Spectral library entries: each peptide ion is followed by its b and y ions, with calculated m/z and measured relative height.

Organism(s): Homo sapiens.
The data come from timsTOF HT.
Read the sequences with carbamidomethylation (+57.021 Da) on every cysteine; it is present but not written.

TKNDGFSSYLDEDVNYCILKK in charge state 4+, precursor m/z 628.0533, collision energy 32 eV
576.808 45 y9(2+)
661.407 100 y5
698.842 34 y11(2+)
750.342 38 b7
755.385 62 y12(2+)
824.470 20 y6
836.916 46 y13(2+)
837.374 44 b8
938.513 17 y7
1000.437 19 b9
1152.608 33 y9
1396.678 53 y11

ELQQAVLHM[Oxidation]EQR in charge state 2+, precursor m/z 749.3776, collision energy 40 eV
243.134 42 b2
303.178 34 y2
432.220 66 y3
499.251 70 b4
570.288 49 b5
579.255 66 y4
669.357 29 b6
716.314 100 y5
829.398 61 y6
919.500 30 b8
928.467 39 y7
999.504 31 y8
1255.621 42 y10

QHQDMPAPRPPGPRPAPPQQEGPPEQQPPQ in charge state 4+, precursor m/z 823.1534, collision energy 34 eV
244.129 61 y2
341.182 100 y3
394.183 30 b3
469.241 49 y4
640.251 30 b5
823.394 29 y7
920.447 28 y8
1157.069 47 b21(2+)
1185.580 29 b22(2+)

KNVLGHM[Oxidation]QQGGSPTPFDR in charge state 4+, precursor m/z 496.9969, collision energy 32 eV
290.146 72 y2
437.214 52 y3
526.769 28 b9(2+)
534.267 100 y4
583.790 68 b11(2+)
635.315 31 y5
649.378 52 b6